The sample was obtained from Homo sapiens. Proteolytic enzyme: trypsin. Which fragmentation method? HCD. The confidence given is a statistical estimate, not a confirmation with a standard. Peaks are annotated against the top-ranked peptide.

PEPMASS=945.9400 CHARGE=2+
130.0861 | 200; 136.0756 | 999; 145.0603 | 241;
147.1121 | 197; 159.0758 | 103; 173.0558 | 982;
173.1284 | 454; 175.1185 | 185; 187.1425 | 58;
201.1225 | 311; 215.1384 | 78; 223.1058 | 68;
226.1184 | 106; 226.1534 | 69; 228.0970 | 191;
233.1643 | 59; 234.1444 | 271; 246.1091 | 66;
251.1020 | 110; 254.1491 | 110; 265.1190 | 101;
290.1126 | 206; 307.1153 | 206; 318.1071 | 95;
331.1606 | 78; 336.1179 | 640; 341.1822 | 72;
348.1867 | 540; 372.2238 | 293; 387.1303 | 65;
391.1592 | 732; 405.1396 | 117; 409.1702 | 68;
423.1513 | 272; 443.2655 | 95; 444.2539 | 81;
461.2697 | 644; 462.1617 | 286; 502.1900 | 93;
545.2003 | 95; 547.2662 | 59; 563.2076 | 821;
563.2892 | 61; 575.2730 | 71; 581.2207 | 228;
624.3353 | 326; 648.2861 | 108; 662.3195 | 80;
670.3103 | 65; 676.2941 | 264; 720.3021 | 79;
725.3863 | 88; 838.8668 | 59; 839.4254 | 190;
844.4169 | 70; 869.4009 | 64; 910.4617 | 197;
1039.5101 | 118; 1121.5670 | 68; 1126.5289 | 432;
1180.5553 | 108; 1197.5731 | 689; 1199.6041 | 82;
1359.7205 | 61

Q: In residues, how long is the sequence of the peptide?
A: 17 amino acid residues.

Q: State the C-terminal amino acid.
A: Lysine, i.e. K.

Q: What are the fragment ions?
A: 147.1121 = y1 +K | 234.1444 = y2 +S | 348.1867 = y3 +N | 461.2697 = y4 +L | 624.3353 = y5 +Y | 725.3863 = y6 +T | 839.4254 = y7 +N | 910.4617 = y8 +A | 1039.5101 = y9 +E | 1126.5289 = y10 +S | 1197.5731 = y11 +A | 173.0558 = b1 +(carb)-E | 336.1179 = b2 +Y | 423.1513 = b3 +S | 581.2207 = b5 +GT | 130.0861 = y1-NH3 | 331.1606 = y3-NH3 | 443.2655 = y4-H2O | 1180.5553 = y11-NH3 | 318.1071 = b2-H2O | 405.1396 = b3-H2O | 462.1617 = b4-H2O | 563.2076 = b5-H2O | 676.2941 = b6-H2O | 145.0603 = a1 | 159.0758 = internal GT | 187.1425 = internal TI-CO | 215.1384 = internal TI | 223.1058 = internal YS-CO | 228.0970 = internal SGT-H2O | 246.1091 = internal SGT | 251.1020 = internal YS | 265.1190 = internal TY | 409.1702 = internal YSGT | 136.0756 = imm. Y

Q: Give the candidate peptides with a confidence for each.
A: (carb)-EYSGTIASEANTYLNSK [almost certain, 99%]